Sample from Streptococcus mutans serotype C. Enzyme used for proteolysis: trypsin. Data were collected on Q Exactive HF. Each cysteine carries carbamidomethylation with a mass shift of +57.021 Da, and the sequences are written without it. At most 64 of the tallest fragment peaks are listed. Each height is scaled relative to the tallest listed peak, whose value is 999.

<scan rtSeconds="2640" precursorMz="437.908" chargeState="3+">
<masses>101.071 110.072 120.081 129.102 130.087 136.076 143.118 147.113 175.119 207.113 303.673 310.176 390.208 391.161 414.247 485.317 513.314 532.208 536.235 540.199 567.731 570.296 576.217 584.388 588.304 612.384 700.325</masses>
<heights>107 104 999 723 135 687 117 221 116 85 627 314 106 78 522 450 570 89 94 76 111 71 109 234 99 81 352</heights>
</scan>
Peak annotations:
- 120.081: immonium F
- 129.102: y1-18
- 136.076: immonium Y
- 513.314: b5
- 414.247: b4
- 485.317: a5
- 700.325: y5
- 310.176: y2
- 584.388: a6
- 147.113: y1
- 130.087: y1-17
- 101.071: immonium Q
- 536.235: y4-17
- 612.384: b6
- 391.161: FQD internal
Proposed peptide: RSIGVVFQDYK (confidence 0.99)
Modifications: none; Formula: C60H94N16O17; Backbone bonds with an ion: 5 of 10; Protein: Cell division ATP-binding protein FtsE (ftsE, A0AAX1K3Y1); Residues: 81-91; Protein's organism: Streptococcus mutans; Order not shown by the fragments: R1-G4, F7-D9